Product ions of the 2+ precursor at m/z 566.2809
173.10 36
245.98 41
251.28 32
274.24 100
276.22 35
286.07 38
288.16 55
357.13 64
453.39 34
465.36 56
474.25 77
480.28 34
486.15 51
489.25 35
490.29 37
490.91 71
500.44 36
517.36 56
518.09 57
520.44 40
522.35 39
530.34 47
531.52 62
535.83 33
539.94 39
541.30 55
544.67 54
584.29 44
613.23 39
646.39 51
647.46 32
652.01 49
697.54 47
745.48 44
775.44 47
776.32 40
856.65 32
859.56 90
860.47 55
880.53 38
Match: (carb)-ELAEQELEK - 0.90
Modified residues: carbamylation on the N-terminus | Theoretical neutral mass: 1130.5455 Da | Matched intensity: 22% | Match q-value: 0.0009 | Organism: Homo sapiens | Order not shown by the fragments: E6-L7, E8-K9
Peak assignments:
b1+	173.10
y2+	276.22
b2+	286.07
b3+	357.13
y8++	480.28
b4+	486.15
y4+	518.09
y5+	646.39
y6+	775.44

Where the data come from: Sample organism: Homo sapiens. Sample conditions: strain: 38HK (HPV38 E6/E7-transformed keratinocytes); material: nuclear protein extract; extract: tandem affinity purification (IgG then calmodulin). The digestion used trypsin. Mass spectrometer: LTQ Orbitrap Elite. Fragmentation method: CID. Fragment masses are of low resolution, good to about 0.5 m/z.